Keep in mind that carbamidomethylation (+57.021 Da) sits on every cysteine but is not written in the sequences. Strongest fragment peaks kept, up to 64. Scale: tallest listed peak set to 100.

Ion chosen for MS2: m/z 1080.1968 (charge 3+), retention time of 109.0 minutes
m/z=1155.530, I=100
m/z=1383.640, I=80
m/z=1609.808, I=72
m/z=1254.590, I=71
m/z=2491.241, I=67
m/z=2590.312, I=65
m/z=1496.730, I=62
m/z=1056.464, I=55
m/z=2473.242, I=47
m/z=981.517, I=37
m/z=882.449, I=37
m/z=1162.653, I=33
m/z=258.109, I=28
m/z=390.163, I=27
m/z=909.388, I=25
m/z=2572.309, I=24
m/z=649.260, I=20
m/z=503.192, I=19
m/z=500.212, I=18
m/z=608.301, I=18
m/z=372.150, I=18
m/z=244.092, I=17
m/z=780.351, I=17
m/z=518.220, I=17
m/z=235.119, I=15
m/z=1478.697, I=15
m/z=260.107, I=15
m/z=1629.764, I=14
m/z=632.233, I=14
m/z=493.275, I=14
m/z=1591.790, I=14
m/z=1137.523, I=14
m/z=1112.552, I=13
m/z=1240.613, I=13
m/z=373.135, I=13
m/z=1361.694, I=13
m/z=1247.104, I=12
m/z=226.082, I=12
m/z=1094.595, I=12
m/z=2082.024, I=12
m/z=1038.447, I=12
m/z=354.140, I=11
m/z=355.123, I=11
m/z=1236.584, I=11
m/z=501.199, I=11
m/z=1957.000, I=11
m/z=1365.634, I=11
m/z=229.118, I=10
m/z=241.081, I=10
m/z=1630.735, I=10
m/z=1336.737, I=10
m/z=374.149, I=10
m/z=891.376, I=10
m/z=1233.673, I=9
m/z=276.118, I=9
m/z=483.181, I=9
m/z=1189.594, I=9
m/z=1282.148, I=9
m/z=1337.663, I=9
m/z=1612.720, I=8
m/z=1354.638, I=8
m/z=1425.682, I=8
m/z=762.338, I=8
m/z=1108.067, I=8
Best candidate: ELLHDGDEFVVEILPHIGSLYNVMQNEQ [near certain]
Mods: none; Chemical formula: C144H220N36O47S; Calculated monoisotopic mass: 3237.5652 Da; Mass error: +1.0 ppm; Share of listed intensity explained: 76%; Backbone bonds with an ion: 16 of 27; Source protein: Fumarylacetoacetase-like C-terminal domain-containing protein (SMACR_01852, A0A8S9A0D3); Residues: 264-291; Organism: Sordaria macrospora; Neutral mass: 3237.569 Da
Identified fragments:
* 1155.530 = b10
* 1383.640 = b12
* 1609.808 = b14
* 1254.590 = b11
* 2491.241 = b22
* 2590.312 = b23
* 1496.730 = b13
* 1056.464 = b9
* 2473.242 = b22-H2O
* 258.109 = y2-H2O
* 390.163 = y3
* 909.388 = b8
* 2572.309 = b23-H2O
* 649.260 = y5
* 503.192 = int MQNE
* 500.212 = y4-H2O
* 608.301 = b5
* 372.150 = y3-H2O
* 244.092 = int NE
* 780.351 = b7
* 518.220 = y4
* 235.119 = int PH
* 260.107 = int MQ
* 1629.764 = y14
* 632.233 = y5-NH3
* 493.275 = b4
* 1591.790 = b14-H2O
* 1137.523 = b10-H2O
* 373.135 = y3-NH3
* 226.082 = int NE-H2O
* 1038.447 = b9-H2O
* 1236.584 = b11-H2O
* 1957.000 = b17
* 1365.634 = b12-H2O
* 229.118 = int VE
* 374.149 = int MQN
* 891.376 = b8-H2O
* 276.118 = y2
* 762.338 = b7-H2O

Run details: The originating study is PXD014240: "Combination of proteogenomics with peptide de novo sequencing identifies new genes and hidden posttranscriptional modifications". Material from Sordaria macrospora was analysed. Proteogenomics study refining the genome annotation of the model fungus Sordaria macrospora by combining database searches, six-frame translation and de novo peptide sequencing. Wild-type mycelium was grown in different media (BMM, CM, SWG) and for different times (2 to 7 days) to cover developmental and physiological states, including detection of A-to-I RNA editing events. Experimental condition: strain: R19027 (wild type); genotype: wild type; genome: PRJNA391581; material: mycelium; time: 7 days; medium: BMM liquid medium; method: trypsin digestion, pH 8. The sample was digested using trypsin.